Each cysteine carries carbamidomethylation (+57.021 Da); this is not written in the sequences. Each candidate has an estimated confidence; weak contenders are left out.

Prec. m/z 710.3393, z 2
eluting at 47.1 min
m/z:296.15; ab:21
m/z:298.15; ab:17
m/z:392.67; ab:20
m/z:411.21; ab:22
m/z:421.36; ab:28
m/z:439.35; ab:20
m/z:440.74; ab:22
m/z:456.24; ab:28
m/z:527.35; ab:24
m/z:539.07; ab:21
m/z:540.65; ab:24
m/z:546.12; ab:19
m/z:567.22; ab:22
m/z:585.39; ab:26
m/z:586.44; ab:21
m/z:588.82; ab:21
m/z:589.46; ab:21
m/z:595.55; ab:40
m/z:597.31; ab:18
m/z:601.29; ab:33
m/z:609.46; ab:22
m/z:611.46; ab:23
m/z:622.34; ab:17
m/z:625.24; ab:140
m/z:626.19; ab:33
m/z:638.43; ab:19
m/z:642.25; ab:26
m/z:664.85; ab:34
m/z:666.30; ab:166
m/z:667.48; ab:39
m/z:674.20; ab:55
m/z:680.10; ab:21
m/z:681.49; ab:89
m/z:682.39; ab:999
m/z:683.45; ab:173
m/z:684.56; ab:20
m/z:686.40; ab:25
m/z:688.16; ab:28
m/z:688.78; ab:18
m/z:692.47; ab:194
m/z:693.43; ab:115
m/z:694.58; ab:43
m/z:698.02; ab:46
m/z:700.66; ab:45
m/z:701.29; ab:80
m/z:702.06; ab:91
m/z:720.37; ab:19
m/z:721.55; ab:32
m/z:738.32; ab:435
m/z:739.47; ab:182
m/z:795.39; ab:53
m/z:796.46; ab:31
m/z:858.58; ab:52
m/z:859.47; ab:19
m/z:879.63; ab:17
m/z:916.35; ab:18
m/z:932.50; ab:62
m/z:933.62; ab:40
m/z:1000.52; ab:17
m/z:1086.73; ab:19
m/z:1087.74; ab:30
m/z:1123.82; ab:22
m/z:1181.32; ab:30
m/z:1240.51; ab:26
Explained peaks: y5 (585.39); y6 +P (682.39); y7 +I (795.39); y8 +H (932.50); y10(2+) +DE (588.82); b5 (625.24); b6 +I (738.32); y5-H2O (567.22); prec-H2O(2+) (701.29); prec-NH3(2+) (702.06); b5 13C (626.19); y6 13C (683.45); b6 13C (739.47); y7 13C (796.46); y8 13C (933.62)
Top candidate: WGDEHIPGSPYR[+6.0201] (99%)
Modifications: a heavy SILAC label on R12; Chemical formula: C58[13C]6H88N18O19; Theoretical neutral mass: 1418.6674 Da; Precursor error: -2.4 ppm; Share of listed intensity explained: 58%; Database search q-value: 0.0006; Neutral mass: 1418.664 Da; Order not shown by the fragments: W1-G2, D3-E4, G8-R12

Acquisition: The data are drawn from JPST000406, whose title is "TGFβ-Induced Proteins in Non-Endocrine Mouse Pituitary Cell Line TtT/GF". The sample material stems from Mus musculus. The study asks which proteins are induced by TGFβ in the mouse pituitary cell line TtT/GF, which has folliculostellate and pericyte-like properties. SILAC was used: vehicle-treated cells in light medium were mixed with heavy-labelled cells treated with TGFβ or with the TGFβ receptor I inhibitor SB431542, in three experiments, with fractionated samples measured twice. Sample conditions: strain: TtT/GF; material: cultured cells; silac mix: vehicle (light) and TGFβ (heavy); fraction: fraction 12. The protease used was trypsin. Acquisition was done on LTQ Orbitrap. Expect fragment mass errors of up to 0.5 m/z.